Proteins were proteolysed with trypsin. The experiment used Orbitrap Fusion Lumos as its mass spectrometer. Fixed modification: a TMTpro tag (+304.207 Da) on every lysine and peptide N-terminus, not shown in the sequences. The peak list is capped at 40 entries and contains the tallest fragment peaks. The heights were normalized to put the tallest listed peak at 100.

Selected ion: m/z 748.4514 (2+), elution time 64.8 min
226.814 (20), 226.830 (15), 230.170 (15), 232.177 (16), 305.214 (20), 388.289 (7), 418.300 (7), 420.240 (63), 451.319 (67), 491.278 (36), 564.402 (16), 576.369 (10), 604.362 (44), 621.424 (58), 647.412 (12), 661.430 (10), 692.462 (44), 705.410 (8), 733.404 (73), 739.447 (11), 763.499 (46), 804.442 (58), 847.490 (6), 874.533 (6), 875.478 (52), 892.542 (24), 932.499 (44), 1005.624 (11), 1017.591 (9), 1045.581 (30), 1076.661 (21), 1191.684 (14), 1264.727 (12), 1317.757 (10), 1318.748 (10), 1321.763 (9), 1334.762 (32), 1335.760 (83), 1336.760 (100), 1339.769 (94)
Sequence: DALEAAGLK
Estimated confidence: secure, 99%
Modified residues: only the fixed ones; Calculated mass: 1494.8903 Da; Mass error: -1.4 ppm; Share of listed intensity explained: 62%; Backbone bonds with an ion: 8 of 8; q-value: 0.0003; Precursor neutral mass: 1494.888 Da; Residues the ladder does not order: none
Fragment matches:
- 451.319: y1
- 564.402: y2
- 621.424: y3
- 692.462: y4
- 763.499: y5
- 892.542: y6
- 1005.624: y7
- 1076.661: y8
- 420.240: b1
- 491.278: b2
- 604.362: b3
- 733.404: b4
- 804.442: b5
- 875.478: b6
- 932.499: b7
- 1045.581: b8
- 874.533: y6-H2O
- 576.369: a3
- 705.410: a4
- 1017.591: a8
- 739.447: precursor-H2O^2+
- 305.214: intact tag